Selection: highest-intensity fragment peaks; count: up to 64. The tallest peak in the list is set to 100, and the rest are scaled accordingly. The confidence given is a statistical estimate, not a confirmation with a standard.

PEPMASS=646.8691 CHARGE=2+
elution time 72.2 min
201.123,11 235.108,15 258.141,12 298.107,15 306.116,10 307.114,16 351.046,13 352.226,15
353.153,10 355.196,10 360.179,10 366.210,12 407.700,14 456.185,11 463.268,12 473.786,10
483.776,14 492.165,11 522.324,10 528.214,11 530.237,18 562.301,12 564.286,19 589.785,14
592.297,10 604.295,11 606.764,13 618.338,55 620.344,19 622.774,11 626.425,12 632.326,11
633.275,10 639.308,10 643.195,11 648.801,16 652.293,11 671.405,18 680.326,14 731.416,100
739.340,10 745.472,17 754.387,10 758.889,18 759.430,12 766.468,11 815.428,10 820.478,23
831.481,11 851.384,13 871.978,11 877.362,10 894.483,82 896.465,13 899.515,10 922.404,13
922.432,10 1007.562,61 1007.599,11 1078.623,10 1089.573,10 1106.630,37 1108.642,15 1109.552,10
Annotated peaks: 618.338 b6, 731.416 b7 +L, 366.210 b7++, 894.483 b8 +Y, 1007.562 b9 +L, 1106.630 b10 +V, 671.405 internal-PALLYL
Possible identities:
* HAQPALLYLVPA [0.55]
Measured neutral mass: 1291.724 Da

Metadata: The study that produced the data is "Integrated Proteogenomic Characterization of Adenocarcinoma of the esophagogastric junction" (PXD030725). The sample originates from Homo sapiens. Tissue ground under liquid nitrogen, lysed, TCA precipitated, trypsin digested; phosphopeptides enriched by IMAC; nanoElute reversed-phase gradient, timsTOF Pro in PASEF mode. Sample conditions: material: esophagogastric junction tissue. Digestion: trypsin.